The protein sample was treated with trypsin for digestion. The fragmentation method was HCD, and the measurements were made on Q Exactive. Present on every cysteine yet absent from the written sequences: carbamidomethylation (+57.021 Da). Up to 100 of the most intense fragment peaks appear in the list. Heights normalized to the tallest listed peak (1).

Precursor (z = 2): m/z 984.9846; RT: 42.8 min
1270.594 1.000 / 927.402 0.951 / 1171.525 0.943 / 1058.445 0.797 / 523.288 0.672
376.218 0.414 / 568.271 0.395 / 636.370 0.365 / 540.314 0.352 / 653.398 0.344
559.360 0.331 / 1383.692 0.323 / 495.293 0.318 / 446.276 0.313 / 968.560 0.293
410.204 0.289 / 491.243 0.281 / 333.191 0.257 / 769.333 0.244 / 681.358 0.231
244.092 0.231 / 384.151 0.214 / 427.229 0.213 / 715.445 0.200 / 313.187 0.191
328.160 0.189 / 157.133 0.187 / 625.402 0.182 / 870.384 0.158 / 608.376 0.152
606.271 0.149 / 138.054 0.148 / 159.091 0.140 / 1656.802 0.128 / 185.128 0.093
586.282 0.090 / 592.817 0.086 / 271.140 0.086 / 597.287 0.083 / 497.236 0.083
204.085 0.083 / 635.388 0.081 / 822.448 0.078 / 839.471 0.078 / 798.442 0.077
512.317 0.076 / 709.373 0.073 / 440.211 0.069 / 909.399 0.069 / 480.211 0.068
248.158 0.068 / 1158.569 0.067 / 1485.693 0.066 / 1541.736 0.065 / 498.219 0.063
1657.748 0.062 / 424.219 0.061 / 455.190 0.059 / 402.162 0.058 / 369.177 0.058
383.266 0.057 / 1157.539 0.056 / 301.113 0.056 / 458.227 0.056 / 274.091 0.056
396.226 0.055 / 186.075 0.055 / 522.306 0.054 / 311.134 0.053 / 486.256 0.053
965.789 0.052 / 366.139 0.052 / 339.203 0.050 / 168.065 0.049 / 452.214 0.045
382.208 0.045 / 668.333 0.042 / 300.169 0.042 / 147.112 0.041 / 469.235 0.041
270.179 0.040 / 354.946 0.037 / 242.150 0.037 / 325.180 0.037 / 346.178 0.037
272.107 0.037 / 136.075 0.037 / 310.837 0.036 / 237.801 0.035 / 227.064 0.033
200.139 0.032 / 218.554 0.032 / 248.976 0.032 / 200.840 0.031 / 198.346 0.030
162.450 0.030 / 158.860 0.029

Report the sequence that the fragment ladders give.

The neutral mass calculated from the precursor m/z 984.9846 and charge 2+ is 1967.955 Da.

In the y series, reading runs from the C-terminus and begins at water plus a proton (19.018):
y1 147.112: +128.094 = K
y2 248.158: +101.046 = T
y(n) 376.218: +128.060 = a gap that fits Q, or A + G (order open)
y(n) 491.243: +115.025 = D
y(n) 606.271: +115.028 = D
y(n) 769.333: +163.062 = Y
y(n) 870.384: +101.051 = T
y(n) 927.402: +57.018 = G
y(n) 1058.445: +131.043 = M
y(n) 1171.525: +113.080 = L/I
y(n) 1270.594: +99.069 = V
y(n) 1383.692: +113.098 = L/I
From: last y ion; to: whole peptide (MH+); difference: 585.27 = a stretch that the mass alone does not identify

From a start of one proton (1.007), the b ions read from the N-terminal end:
b2 185.128: +184.121 = a gap that fits A + L/I (order open)
b3 313.187: +128.059 = Q
b(n) 586.282: +273.095 = a gap that fits C(+57.02) + L/I, or S + W (order open)
b(n) 798.442: +212.160 = a gap that fits L/I + V (order open)

Reading, N- to C-terminus: [gap 184.121]Q[gap 273.095]LVLMGTYDD[gap 128.060]TK (unresolved stretches are given as masses). L is written for L/I.

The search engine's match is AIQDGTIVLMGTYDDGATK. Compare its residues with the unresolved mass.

The gap of 184.121 is AI, calculated 184.121.
The gap of 273.095 is DGT, calculated 273.096.
The gap of 128.060 is GA, calculated 128.059.
Its calculated mass is 1967.951 Da, and the precursor gives 1967.955.

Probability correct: 99%
Ions assigned:
y(1): 147.112
y(2): 248.158
y(4): 376.218
y(5): 491.243
y(6): 606.271
y(7): 769.333
y(8): 870.384
y(9): 927.402
y(10): 1058.445
y(11): 1171.525
y(12): 1270.594
y(13): 1383.692
y(15): 1541.736
b(2): 185.128
b(3): 313.187
b(6): 586.282
b(8): 798.442
y(9)-18: 909.399
b(4)-18: 410.204
b(6)-18: 568.271
b(7)-18: 681.358
a(2): 157.133
int(IQ): 242.150
int(QD): 244.092
int(QDG): 301.113
int(QDGT): 402.162
imm(Y): 136.075